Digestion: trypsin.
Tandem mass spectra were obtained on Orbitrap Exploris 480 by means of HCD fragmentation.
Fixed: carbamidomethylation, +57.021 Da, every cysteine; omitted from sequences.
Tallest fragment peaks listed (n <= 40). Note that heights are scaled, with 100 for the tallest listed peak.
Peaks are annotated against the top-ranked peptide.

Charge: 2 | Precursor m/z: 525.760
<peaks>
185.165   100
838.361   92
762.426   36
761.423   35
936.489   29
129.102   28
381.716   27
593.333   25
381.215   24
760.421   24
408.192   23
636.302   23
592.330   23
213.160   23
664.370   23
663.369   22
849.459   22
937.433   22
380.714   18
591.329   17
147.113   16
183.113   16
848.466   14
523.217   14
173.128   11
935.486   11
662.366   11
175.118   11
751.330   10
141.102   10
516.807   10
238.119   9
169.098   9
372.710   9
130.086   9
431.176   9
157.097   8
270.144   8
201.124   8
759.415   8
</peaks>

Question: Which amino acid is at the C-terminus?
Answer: It is lysine (K).

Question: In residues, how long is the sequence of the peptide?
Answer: The peptide has 9 residues.

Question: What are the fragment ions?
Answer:
185.165,a2
838.361,y7
129.102,y1-18
408.192,y3
636.302,y5
213.160,b2
937.433,y8
147.113,y1
523.217,y4
751.330,y6
130.086,y1-17
431.176,internal-SDLD

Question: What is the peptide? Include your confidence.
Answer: IVSDLDCTK - secure

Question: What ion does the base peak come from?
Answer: The peak at m/z 185.165 comes from a2, that is, the first 2 residues (IV), charge 1+, minus CO.